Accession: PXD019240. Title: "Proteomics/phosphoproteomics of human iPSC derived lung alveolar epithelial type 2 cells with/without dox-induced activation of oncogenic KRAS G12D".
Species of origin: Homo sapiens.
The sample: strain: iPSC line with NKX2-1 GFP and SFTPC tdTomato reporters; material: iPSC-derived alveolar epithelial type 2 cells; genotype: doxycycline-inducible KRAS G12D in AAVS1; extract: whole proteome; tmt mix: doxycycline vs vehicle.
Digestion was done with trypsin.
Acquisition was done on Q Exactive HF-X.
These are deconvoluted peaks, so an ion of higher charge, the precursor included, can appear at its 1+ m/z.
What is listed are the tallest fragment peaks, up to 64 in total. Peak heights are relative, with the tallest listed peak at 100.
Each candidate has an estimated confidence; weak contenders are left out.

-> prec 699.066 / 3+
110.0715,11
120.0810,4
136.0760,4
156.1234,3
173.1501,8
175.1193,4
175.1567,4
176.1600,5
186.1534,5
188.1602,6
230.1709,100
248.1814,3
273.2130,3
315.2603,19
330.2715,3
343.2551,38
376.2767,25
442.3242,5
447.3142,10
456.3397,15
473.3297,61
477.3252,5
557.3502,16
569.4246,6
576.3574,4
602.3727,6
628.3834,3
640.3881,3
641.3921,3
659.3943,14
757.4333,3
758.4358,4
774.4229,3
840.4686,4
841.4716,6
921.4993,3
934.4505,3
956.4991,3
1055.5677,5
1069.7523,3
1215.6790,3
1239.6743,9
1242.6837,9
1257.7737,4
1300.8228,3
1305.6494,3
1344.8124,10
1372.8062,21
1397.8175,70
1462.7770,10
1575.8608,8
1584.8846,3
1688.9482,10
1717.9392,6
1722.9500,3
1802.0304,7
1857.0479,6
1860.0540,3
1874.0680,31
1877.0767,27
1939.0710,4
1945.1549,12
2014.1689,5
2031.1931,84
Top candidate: [TMT6plex]-LLLGNK[TMT6plex]C[Carbamidomethyl]DM[Oxidation]EAK[TMT6plex]
Conf.: secure
PTMs: a TMT 6/10/11-plex tag on the N-terminus, a TMT 6/10/11-plex tag on K6, carbamidomethylation on C7, oxidation on M9 and a TMT 6/10/11-plex tag on K12
Elemental formula: C82[13C]12H162N19[15N]3O26S2
Matched intensity: 39%
Bond coverage: 8 of 11
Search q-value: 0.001
From protein: Ras-related protein Rab-13 (RAB13, P51153)
Position in protein: 117-128
Organism: Homo sapiens
Measured neutral mass: 2094.176 Da
Stretches of unproven order: G4-C7
Labelled peaks: 230.1709 tag ion; 343.2551 b(1); 376.2767 y(1); 1372.8062 b(8); 315.2603 a(1); 456.3397 b(2); 659.3943 y(4)-CH4SO; 447.3142 y(2); 1688.9482 y(11)-CH4SO; 1344.8124 a(8); 1462.7770 y(9)-CH4SO; 1575.8608 y(10)-CH4SO; 569.4246 b(3); 576.3574 y(3); 1257.7737 b(7); 1584.8846 b(10)-CH4SO; 934.4505 y(6)-CH4SO; 774.4229 y(5)-CH4SO